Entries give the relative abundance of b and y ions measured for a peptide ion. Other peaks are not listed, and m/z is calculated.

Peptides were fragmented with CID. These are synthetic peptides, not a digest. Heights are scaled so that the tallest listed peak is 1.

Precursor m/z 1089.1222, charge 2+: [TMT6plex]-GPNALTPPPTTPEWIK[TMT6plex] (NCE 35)
[
376.276:0.19 (y1)
489.360:0.08 (y2)
498.287:0.06 (b3)
569.324:0.20 (b4)
600.845:0.03 (y8(2+))
649.371:0.03 (y9(2+))
675.439:0.09 (y3)
682.409:0.28 (b5)
697.898:0.06 (y10(2+))
748.422:0.04 (y11(2+))
783.456:0.84 (b6)
804.482:0.03 (y4)
840.482:0.01 (y13(2+))
880.509:0.04 (b7)
897.504:0.02 (y14(2+))
901.534:0.27 (y5)
946.030:0.07 (y15(2+))
977.562:0.07 (b8)
1002.582:0.12 (y6)
1074.615:0.06 (b9)
1103.630:0.02 (y7)
1175.662:0.16 (b10)
1200.683:0.11 (y8)
1276.710:0.08 (b11)
1297.735:0.13 (y9)
1373.763:0.01 (b12)
1394.788:1.00 (y10)
1495.836:0.12 (y11)
1502.805:0.04 (b13)
1608.920:0.03 (y12)
1679.957:0.02 (y13)
1688.885:0.03 (b14)
1801.969:0.08 (b15)
1891.053:0.02 (y15)
]

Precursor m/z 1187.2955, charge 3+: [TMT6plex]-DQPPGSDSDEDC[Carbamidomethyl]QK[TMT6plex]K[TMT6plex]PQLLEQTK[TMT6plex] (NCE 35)
[
345.197:0.12 (b1)
376.276:0.07 (y1)
473.256:0.21 (b2)
477.323:0.07 (y2)
570.308:0.05 (b3)
605.382:0.13 (y3)
724.383:0.05 (b5)
734.425:0.14 (y4)
771.985:0.08 (y9(2+))
811.415:0.05 (b6)
847.509:0.10 (y5)
926.442:0.40 (b7)
950.614:0.06 (y10(2+))
960.593:0.10 (y6)
1009.462:0.11 (b14(2+))
1013.474:0.04 (b8)
1014.643:0.09 (y11(2+))
1088.651:0.02 (y7)
1094.658:0.88 (y12(2+))
1128.501:0.43 (b9)
1152.172:0.26 (y13(2+))
1216.693:0.52 (y14(2+))
1236.618:0.04 (b16(2+))
1257.543:0.02 (b10)
1274.206:0.01 (y15(2+))
1300.647:0.10 (b17(2+))
1317.722:1.00 (y16(2+))
1357.189:0.09 (b18(2+))
1372.570:0.43 (b11)
1375.236:0.01 (y17(2+))
1413.731:0.11 (b19(2+))
1418.752:0.04 (y18(2+))
1447.263:0.14 (y19(2+))
1478.252:0.17 (b20(2+))
1495.789:0.27 (y20(2+))
1542.962:0.19 (y9)
1544.315:0.86 (y21(2+))
1592.805:0.08 (b22(2+))
1608.345:0.03 (y22(2+))
1660.659:0.02 (b13)
]

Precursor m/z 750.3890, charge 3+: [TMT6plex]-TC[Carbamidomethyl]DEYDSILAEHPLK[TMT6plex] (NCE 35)
[
293.710:0.02 (y3(2+))
331.218:0.01 (b1)
362.239:0.06 (y4(2+))
376.276:0.17 (y1)
426.761:0.01 (y5(2+))
462.279:0.03 (y6(2+))
489.360:0.11 (y2)
518.821:0.02 (y7(2+))
575.363:0.01 (y8(2+))
586.413:1.00 (y3)
606.275:0.08 (b3)
618.879:0.10 (y9(2+))
723.471:0.11 (y4)
735.318:0.07 (b4)
822.446:0.07 (y12(2+))
832.377:0.36 (b12(2+))
852.514:0.06 (y5)
880.904:0.02 (b13(2+))
898.381:0.03 (b5)
923.551:0.10 (y6)
937.446:0.04 (b14(2+))
959.975:0.01 (y14(2+))
1013.408:0.12 (b6)
1036.635:0.04 (y7)
1100.440:0.09 (b7)
1213.524:0.11 (b8)
1326.609:0.06 (b9)
1397.646:0.05 (b10)
1526.688:0.15 (b11)
]

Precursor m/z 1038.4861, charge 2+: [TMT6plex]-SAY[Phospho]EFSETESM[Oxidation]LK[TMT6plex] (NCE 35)
[
317.202:0.05 (b1)
376.276:1.00 (y1)
388.239:0.08 (b2)
477.262:0.33 (y6(2+))
489.360:0.28 (y2)
541.784:0.02 (y7(2+))
585.300:0.09 (y8(2+))
631.269:0.19 (b3)
636.395:0.11 (y3)
658.834:0.03 (y9(2+))
723.427:0.41 (y4)
760.312:0.43 (b4)
844.870:0.04 (y11(2+))
852.470:0.20 (y5)
880.389:0.14 (y12(2+))
907.380:0.57 (b5)
953.518:0.52 (y6)
994.412:0.30 (b6)
1082.560:0.15 (y7)
1123.455:0.50 (b7)
1169.592:0.32 (y8)
1224.502:0.07 (b8)
1316.661:0.35 (y9)
1353.545:0.48 (b9)
1440.577:0.06 (b10)
1445.703:0.13 (y10)
1587.612:0.06 (b11)
1688.733:0.07 (y11)
1700.696:0.25 (b12)
1759.770:0.14 (y12)
]

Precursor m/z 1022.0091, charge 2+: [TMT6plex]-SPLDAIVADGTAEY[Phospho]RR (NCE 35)
[
317.202:0.05 (b1)
331.220:0.01 (y2)
414.255:0.04 (b2)
524.216:0.01 (y8(2+))
527.339:0.06 (b3)
559.735:0.03 (y9(2+))
574.250:0.08 (y3)
609.269:0.02 (y10(2+))
642.366:0.65 (b4)
665.811:0.14 (y11(2+))
701.330:0.05 (y12(2+))
703.292:0.02 (y4)
713.403:0.10 (b5)
758.843:0.08 (y13(2+))
774.329:0.05 (y5)
815.385:0.06 (y14(2+))
826.487:0.14 (b6)
863.912:0.18 (y15(2+))
875.377:0.09 (y6)
925.556:0.16 (b7)
932.399:0.96 (y7)
934.953:0.19 (b15(2+))
996.593:0.14 (b8)
1047.426:0.03 (y8)
1111.620:1.00 (b9)
1118.463:0.06 (y9)
1168.641:0.04 (b10)
1217.531:0.07 (y10)
1269.689:0.03 (b11)
1330.615:0.03 (y11)
1340.726:0.02 (b12)
1401.652:0.29 (y12)
1469.769:0.07 (b13)
1516.679:0.02 (y13)
1629.763:0.03 (y14)
1712.798:0.01 (b14)
1726.816:0.03 (y15)
1868.899:0.05 (b15)
]

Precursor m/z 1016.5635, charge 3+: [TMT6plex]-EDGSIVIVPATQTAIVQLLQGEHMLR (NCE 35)
[
419.243:0.03 (y3)
474.240:0.06 (b2)
556.302:0.11 (y4)
612.830:0.02 (y10(2+))
618.293:0.04 (b4)
662.364:0.02 (y11(2+))
685.345:0.05 (y5)
718.906:0.03 (y12(2+))
731.377:0.11 (b5)
742.366:0.28 (y6)
754.424:0.02 (y13(2+))
804.948:0.02 (y14(2+))
830.446:0.19 (b6)
868.977:0.02 (y15(2+))
870.425:0.19 (y7)
919.501:0.02 (y16(2+))
943.530:0.35 (b7)
955.020:0.02 (y17(2+))
983.509:0.26 (y8)
1003.546:0.17 (y18(2+))
1042.598:1.00 (b8)
1053.080:0.06 (y19(2+))
1096.593:0.14 (y9)
1109.622:0.04 (y20(2+))
1139.651:0.01 (b9)
1159.157:0.04 (y21(2+))
1210.688:0.05 (b10)
1215.699:0.01 (y22(2+))
1224.652:0.22 (y10)
1259.215:0.01 (y23(2+))
1287.725:0.10 (y24(2+))
1311.736:0.03 (b11)
1315.224:0.08 (b23(2+))
1323.720:0.21 (y11)
1345.239:0.02 (y25(2+))
1380.744:0.07 (b24(2+))
1436.804:0.14 (y12)
1437.286:0.17 (b25(2+))
1439.794:0.02 (b12)
1507.841:0.04 (y13)
1540.842:0.01 (b13)
1608.889:0.03 (y14)
1611.879:0.02 (b14)
1724.963:0.03 (b15)
1736.948:0.02 (y15)
1824.032:0.02 (b16)
]

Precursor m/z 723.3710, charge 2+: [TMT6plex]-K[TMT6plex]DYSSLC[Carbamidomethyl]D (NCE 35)
[
294.075:0.22 (y2)
407.159:0.06 (y3)
476.779:0.24 (b4(2+))
494.192:0.02 (y4)
520.295:0.61 (b5(2+))
576.837:0.98 (b6(2+))
581.224:0.04 (y5)
587.428:0.24 (b1)
656.852:1.00 (b7(2+))
702.455:0.84 (b2)
744.287:0.12 (y6)
859.314:0.05 (y7)
865.518:0.10 (b3)
952.550:0.13 (b4)
1039.582:0.15 (b5)
1152.667:0.21 (b6)
]

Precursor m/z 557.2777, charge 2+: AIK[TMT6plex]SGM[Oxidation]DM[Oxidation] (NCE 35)
[
166.053:0.10 (y1)
185.128:0.03 (b2)
281.080:0.19 (y2)
315.213:0.03 (b4(2+))
343.724:0.03 (b5(2+))
417.241:0.08 (b6(2+))
428.116:0.17 (y3)
465.217:0.54 (y6(2+))
474.755:0.77 (b7(2+))
485.137:0.18 (y4)
521.759:0.13 (y7(2+))
542.386:1.00 (b3)
572.169:0.41 (y5)
629.418:0.17 (b4)
686.440:0.17 (b5)
833.475:0.27 (b6)
929.427:0.22 (y6)
948.502:0.32 (b7)
]

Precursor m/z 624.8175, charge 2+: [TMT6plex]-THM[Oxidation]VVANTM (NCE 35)
[
251.106:0.05 (y2)
357.694:0.12 (b4(2+))
365.149:0.04 (y3)
407.228:0.23 (b5(2+))
436.186:0.05 (y4)
442.747:0.24 (b6(2+))
459.712:0.08 (y8(2+))
468.277:0.08 (b2)
499.768:0.76 (b7(2+))
535.254:0.06 (y5)
550.292:1.00 (b8(2+))
615.312:0.07 (b3)
714.381:0.18 (b4)
781.358:0.02 (y7)
813.449:0.49 (b5)
884.486:0.34 (b6)
998.529:0.08 (b7)
]

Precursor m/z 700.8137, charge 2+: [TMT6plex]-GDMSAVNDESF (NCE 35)
[
253.118:0.15 (y2)
382.161:0.03 (y3)
402.219:0.03 (b2)
497.188:0.06 (y4)
533.259:0.15 (b3)
611.231:0.52 (y5)
620.291:0.15 (b4)
691.328:0.70 (b5)
710.299:0.06 (y6)
781.336:0.08 (y7)
790.397:1.00 (b6)
868.368:0.08 (y8)
904.440:0.27 (b7)
999.409:0.02 (y9)
1019.467:0.11 (b8)
1148.509:0.44 (b9)
1235.541:0.03 (b10)
]

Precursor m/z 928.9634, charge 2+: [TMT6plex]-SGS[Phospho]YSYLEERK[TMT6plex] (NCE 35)
[
317.202:0.08 (b1)
374.224:0.10 (b2)
376.276:0.76 (y1)
532.377:0.50 (y2)
533.808:0.18 (y6(2+))
541.222:0.05 (b3)
658.856:0.07 (y8(2+))
661.419:1.00 (y3)
704.285:0.03 (b4)
741.329:0.38 (b10(2+))
742.355:0.14 (y9(2+))
770.866:0.03 (y10(2+))
790.462:0.22 (y4)
791.317:0.12 (b5)
903.546:0.31 (y5)
954.381:0.04 (b6)
1066.609:0.29 (y6)
1067.465:0.33 (b7)
1153.641:0.30 (y7)
1196.507:0.43 (b8)
1316.705:0.46 (y8)
1325.550:0.18 (b9)
1481.651:0.07 (b10)
1483.703:0.07 (y9)
1540.725:0.03 (y10)
]